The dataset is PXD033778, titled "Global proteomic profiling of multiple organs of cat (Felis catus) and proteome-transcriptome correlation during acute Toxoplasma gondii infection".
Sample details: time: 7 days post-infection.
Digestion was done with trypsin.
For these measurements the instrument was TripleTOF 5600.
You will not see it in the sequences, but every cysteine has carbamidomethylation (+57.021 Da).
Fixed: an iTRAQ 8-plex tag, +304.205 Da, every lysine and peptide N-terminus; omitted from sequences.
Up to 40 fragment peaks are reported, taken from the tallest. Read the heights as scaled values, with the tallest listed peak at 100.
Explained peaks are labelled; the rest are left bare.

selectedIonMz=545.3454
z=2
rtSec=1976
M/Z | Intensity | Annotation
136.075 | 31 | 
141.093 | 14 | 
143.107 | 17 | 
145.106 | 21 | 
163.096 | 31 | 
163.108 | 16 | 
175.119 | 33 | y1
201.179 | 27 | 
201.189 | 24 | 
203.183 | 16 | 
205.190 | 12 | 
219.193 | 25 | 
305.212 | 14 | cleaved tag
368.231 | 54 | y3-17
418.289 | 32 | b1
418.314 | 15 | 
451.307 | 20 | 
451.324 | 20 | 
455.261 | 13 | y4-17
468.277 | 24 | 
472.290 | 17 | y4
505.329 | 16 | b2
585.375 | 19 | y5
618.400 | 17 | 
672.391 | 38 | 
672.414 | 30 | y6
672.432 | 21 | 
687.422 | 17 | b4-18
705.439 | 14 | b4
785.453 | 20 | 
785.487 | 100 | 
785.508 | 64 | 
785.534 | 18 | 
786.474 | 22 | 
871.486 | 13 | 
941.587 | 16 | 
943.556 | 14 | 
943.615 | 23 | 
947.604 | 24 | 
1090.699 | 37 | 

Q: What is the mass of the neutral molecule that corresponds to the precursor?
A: 1088.676 Da = 2 × (m/z − 1.00728).

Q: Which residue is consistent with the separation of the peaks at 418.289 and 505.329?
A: Between the peaks lies a gap of 87.040, matching serine (S), for which the residue mass is 87.032.

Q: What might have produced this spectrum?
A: LSLSPLR (prob. 0.98)